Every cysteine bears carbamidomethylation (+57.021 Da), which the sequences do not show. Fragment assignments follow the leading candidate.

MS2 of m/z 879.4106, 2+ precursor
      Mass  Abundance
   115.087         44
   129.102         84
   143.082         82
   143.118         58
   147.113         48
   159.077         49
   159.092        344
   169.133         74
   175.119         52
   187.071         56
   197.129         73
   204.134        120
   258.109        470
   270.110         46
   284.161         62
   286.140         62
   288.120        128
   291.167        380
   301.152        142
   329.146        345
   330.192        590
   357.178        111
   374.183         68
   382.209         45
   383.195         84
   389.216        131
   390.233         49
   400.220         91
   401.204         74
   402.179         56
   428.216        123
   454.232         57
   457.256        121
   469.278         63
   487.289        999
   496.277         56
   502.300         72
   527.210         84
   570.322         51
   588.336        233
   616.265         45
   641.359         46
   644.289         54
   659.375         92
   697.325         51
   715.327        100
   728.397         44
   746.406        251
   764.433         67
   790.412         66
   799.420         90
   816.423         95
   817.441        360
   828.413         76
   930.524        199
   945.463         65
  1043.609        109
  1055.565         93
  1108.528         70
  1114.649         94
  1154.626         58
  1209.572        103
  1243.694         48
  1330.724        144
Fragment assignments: 147.11 (y1), 204.13 (y2), 389.22 (y4), 502.30 (y5), 816.42 (y8), 945.46 (y9), 1108.53 (y10), 1209.57 (y11), 402.18 (b4), 129.10 (y1-H2O), 374.18 (a4), 159.09 (imm. W)
Peptide call: SGAWFTYEGEQLGQGK (90%)
Elemental formula: C79H112N20O26 | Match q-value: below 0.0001 | Protein match: Protein RecA (recA, P9WHJ3) | Residues whose order the peaks leave open: S1-W4, G9-Q11, G13-Q14

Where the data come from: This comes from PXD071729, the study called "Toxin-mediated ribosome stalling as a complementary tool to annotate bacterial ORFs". The material is from Mycobacterium tuberculosis H37Rv. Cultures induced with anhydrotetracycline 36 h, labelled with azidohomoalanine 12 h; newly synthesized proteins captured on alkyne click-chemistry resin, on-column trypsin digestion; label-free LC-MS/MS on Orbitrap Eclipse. The protease here was trypsin. The instrument in this experiment was Orbitrap Eclipse.